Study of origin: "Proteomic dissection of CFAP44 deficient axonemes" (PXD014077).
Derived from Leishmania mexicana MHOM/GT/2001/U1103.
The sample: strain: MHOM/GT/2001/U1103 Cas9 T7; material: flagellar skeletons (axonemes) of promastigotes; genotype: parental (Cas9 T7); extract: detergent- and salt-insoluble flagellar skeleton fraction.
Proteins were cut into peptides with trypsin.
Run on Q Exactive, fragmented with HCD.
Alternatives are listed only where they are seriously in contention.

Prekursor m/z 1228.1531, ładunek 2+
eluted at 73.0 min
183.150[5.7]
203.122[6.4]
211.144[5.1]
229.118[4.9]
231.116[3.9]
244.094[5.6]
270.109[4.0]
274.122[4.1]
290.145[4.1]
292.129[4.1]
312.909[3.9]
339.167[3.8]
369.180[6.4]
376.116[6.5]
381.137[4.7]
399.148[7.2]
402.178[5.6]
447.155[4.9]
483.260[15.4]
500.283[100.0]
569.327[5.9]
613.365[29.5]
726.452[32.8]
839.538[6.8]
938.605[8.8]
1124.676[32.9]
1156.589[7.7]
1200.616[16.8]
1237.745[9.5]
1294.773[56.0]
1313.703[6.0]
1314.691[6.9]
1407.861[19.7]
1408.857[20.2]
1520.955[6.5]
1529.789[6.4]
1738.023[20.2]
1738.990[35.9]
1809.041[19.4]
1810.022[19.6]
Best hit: VMEDATAGC(cam)LIGLGEVILLPLDR
Match probability: 99%
Runners-up: none
Modifications: carbamidomethylation on C9
Elemental formula: C107H183N27O34S2
Calculated monoisotopic mass: 2454.2862 Da
Precursor mass error: +2.2 ppm
Bonds covered: 14 of 22
Order taken from the database: V1-M2, E3-T6, G8-C9, G14-E15, P20-L21, D22-R23
Fragment annotation:
int LP-28	183.150
a2	203.122
int LP	211.144
int EV	229.118
b2	231.116
int C(cam)L	274.122
y2	290.145
int MED	376.116
int AGC(cam)L	402.178
int MEDA	447.155
y4-17	483.260
y4	500.283
y5	613.365
y6	726.452
y7	839.538
y8	938.605
y10	1124.676
y11	1237.745
y12	1294.773
y13	1407.861
y13 13C	1408.857
y14	1520.955
y16	1738.023
y17	1809.041